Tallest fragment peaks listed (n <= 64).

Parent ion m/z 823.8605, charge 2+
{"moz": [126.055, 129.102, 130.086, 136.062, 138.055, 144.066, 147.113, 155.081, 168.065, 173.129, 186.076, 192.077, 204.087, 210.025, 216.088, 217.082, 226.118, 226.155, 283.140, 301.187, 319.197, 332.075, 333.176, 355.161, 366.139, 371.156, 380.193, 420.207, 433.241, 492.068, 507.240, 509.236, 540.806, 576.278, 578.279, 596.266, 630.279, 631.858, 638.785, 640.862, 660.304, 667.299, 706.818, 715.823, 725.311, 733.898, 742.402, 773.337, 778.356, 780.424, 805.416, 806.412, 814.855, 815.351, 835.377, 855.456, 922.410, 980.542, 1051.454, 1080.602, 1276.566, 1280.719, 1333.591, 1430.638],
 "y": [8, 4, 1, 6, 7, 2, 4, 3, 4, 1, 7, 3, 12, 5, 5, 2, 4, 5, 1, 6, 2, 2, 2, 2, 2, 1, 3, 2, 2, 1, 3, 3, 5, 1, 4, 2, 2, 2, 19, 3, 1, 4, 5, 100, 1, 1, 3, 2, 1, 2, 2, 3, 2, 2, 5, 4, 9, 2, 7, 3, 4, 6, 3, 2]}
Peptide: TDPGPQESGAEASSGEK, secure
PTMs: none; Formula: C65H103N19O31; Calculated monoisotopic mass: 1645.7067 Da; Mass error: -0.2 ppm; Backbone bonds with an ion: 13 of 16; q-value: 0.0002; Protein match: Ubiquinone biosynthesis protein (PLOB_00049753, A0ABN8PYV6); Protein's organism: Porites lobata; Precursor neutral mass: 1645.706 Da; Order not shown by the fragments: P5-Q6, A10-E11, G15-E16
Ions assigned: 129.10 is y1-H2O, 130.09 is y1-NH3, 147.11 is y1, 155.08 is PG internal, 217.08 is b2, 226.12 is PQ internal, 283.14 is GPQ internal, 333.18 is y3, 355.16 is PQE internal, 371.16 is b4, 380.19 is PGPQ internal, 420.21 is y4, 507.24 is y5, 509.24 is PGPQE internal, 578.28 is y6, 596.27 is b6, 638.79 is y13²⁺, 667.30 is y14²⁺, 706.82 is y15-H2O²⁺, 715.82 is y15²⁺, 725.31 is b7, 773.34 is y16²⁺, 778.36 is y8, 814.86 is precursor-H2O²⁺, 815.35 is precursor-NH3²⁺, 835.38 is y9, 922.41 is y10, 1051.45 is y11, 1276.57 is y13, 1333.59 is y14, 1430.64 is y15

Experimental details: Derived from Porites lobata. Sample details: material: coral fragment; extract: host S9 post-mitochondrial protein fraction, tryptic digest. The digestion used trypsin. The measurements used Q Exactive as the mass spectrometer and HCD for fragmentation.